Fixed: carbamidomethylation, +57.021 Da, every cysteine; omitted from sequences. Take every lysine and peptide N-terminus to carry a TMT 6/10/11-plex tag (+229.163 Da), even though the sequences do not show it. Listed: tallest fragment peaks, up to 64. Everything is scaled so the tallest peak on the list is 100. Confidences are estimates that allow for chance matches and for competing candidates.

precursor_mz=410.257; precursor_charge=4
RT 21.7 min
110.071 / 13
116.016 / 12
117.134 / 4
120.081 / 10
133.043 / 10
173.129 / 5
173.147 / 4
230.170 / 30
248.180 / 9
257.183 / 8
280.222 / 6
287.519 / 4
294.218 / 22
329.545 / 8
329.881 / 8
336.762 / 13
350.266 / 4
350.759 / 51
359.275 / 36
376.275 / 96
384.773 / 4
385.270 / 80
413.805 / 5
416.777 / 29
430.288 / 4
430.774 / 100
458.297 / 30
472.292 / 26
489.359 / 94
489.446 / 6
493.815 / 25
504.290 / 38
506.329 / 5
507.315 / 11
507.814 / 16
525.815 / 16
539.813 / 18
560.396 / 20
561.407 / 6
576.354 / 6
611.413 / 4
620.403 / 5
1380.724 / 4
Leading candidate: KLCM[Oxidation]AALK 0.99
Modified residues: oxidation on M4 | Elemental formula: C64[13C]12H135N14[15N]3O17S2 | Bonds covered: 7 of 7 | Measured neutral mass: 1636.999 Da | Order not fixed by the main ion series: none
Explained peaks: 376.275 y1, 489.359 y2, 560.396 y3, 294.218 b1^2+, 350.759 b2^2+, 430.774 b3^2+, 504.290 b4^2+, 539.813 b5^2+, 133.043 Imm-C(cam), 230.170 whole tag

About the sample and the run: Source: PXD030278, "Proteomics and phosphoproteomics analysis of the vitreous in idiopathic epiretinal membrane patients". organism=Homo sapiens. Experimental condition: material: vitreous humor. Protein cleavage by trypsin. The peptide ions were fragmented by HCD; the mass spectrometer was Orbitrap Exploris 480.